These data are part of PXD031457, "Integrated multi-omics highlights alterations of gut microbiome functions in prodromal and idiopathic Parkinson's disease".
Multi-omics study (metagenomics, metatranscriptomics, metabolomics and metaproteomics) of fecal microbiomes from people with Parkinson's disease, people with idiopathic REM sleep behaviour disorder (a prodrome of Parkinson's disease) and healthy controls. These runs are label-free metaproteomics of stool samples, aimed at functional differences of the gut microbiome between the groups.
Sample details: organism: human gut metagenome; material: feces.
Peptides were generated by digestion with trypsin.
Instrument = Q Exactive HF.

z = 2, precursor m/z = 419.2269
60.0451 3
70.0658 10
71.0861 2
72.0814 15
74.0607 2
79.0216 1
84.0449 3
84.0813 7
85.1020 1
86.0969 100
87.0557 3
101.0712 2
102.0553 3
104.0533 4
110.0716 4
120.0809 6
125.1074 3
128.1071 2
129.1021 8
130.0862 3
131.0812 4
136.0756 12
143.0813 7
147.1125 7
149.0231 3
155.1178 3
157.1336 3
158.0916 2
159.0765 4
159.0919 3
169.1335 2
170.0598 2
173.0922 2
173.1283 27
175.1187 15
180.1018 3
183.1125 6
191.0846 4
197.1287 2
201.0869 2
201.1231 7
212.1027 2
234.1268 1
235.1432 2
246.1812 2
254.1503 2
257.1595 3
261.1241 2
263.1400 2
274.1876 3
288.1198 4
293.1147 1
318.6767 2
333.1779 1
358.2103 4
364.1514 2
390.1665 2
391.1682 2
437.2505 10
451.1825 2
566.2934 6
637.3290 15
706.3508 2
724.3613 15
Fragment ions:
* 175.12 = y1 +R
* 274.19 = y2 +V
* 437.25 = y3 +Y
* 566.29 = y4 +E
* 637.33 = y5 +A
* 724.36 = y6 +S
* 201.12 = b2 +LS
* 158.09 = y1-NH3
* 257.16 = y2-NH3
* 706.35 = y6-H2O
* 183.11 = b2-H2O
* 254.15 = b3-H2O
* 173.13 = a2
* 131.08 = int(SA-CO)
* 159.08 = int(SA)
* 173.09 = int(AE-CO)
* 201.09 = int(AE)
* 235.14 = int(YV-CO)
* 263.14 = int(YV)
* 288.12 = int(SAE)
* 293.11 = int(EY)
* 364.15 = int(AEY)
* 451.18 = int(SAEY)
* 60.05 = immonium S
* 72.08 = immonium V
* 84.04 = immonium E-H2O
* 86.10 = immonium L/I
* 102.06 = immonium E
* 136.08 = immonium Y
Peptide matches:
  LSAEYVR	98%
Calculated monoisotopic mass: 836.4392 Da
Error: +0.0 ppm
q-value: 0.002
Residues the ladder does not order: none